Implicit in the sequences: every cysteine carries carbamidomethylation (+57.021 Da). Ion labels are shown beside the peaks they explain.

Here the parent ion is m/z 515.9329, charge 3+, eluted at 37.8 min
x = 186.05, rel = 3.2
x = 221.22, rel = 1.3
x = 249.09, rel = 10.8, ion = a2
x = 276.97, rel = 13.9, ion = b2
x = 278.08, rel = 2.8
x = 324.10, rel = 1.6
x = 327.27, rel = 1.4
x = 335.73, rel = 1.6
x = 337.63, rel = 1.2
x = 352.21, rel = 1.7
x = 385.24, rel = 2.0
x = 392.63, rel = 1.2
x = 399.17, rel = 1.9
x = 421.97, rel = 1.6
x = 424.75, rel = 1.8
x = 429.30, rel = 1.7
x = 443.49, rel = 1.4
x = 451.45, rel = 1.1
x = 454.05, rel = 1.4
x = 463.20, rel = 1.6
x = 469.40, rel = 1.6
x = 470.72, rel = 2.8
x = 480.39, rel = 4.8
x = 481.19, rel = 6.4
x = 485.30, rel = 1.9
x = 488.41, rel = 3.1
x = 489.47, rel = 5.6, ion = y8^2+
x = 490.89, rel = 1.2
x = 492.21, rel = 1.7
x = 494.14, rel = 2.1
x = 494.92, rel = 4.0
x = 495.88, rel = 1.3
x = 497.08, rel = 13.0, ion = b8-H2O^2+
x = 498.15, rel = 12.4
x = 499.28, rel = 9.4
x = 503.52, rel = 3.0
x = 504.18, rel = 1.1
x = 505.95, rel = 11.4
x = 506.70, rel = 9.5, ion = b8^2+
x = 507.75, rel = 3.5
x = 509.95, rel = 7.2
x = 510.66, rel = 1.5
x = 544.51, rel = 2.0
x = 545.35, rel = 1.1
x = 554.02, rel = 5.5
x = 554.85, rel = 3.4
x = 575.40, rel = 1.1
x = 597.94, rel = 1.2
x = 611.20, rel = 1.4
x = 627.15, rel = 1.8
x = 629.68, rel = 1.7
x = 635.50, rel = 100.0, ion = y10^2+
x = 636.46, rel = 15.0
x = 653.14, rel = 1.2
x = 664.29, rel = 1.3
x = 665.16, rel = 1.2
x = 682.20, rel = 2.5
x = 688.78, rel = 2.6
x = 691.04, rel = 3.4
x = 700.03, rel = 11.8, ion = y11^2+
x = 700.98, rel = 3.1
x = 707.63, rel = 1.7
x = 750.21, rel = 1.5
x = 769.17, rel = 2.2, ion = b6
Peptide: FEYEEALELFKK
How sure: 0.99
Alternatives: none
Modified residues: none; Elemental formula: C74H108N14O22; Monoisotopic mass: 1544.7763 Da; Share of listed intensity explained: 50%; Bond coverage: 5 of 11; Source protein: Trimethylamine methyltransferase (B2M23_02255, A0AAC9QRJ9); Neutral mass: 1544.777 Da

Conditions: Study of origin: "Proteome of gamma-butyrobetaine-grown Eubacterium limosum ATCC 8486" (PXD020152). The sample was prepared from Eubacterium limosum. Sample conditions: strain: ATCC 8486; genome: CP019962.1; material: cells; treatment: gamma-butyrobetaine as growth substrate; dose: 50 mM; medium: defined anaerobic low salt medium. Cleaved with trypsin. The experiment used Orbitrap Fusion as its mass spectrometer. Fragment m/z values are accurate only to about 0.5.